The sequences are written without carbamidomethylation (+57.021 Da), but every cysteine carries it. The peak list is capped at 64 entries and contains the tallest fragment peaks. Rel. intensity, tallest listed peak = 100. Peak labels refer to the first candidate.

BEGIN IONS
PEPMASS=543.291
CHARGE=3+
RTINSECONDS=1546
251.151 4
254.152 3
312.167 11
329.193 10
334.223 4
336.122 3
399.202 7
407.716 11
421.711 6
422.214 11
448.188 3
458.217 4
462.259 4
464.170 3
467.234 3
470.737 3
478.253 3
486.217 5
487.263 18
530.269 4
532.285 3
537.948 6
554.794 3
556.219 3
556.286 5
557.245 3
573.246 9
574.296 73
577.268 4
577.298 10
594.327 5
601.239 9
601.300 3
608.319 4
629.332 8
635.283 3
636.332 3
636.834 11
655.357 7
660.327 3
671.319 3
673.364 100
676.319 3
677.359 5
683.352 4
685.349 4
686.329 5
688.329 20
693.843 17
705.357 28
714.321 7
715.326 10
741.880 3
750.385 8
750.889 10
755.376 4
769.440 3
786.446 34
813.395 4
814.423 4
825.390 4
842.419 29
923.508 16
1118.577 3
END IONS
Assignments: y3 329.193; y5 487.263; y6 574.296; y7 673.364; y8 786.446; y9 923.508; y9^2 462.259; y11^2 554.794; y12^2 636.332; y13^2 693.843; y14^2 750.385; b5 577.298; b6 705.357; b7 842.419; b7^2 421.711; b8^2 478.253; y3-NH3 312.167; y6-H2O 556.286; y7-H2O 655.357; y14-NH3^2 741.880; b6-NH3 688.329; b7-NH3 825.390; a6 677.359; a7 814.423; int HI 251.151; int DYG 336.122; y14^2 13C 750.889
Candidates: {"KLDYGQHIVSGTPGR": "99%"}
Share of listed intensity explained: 71%
Bond coverage: 11 of 14
Residues whose order the peaks leave open: G11-T12, P13-R15

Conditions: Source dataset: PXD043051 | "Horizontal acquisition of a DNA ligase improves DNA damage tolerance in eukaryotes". Source species: Adineta vaga. Sample details: material: whole animal soluble protein extract. Digest: trypsin. Data were collected on timsTOF Pro.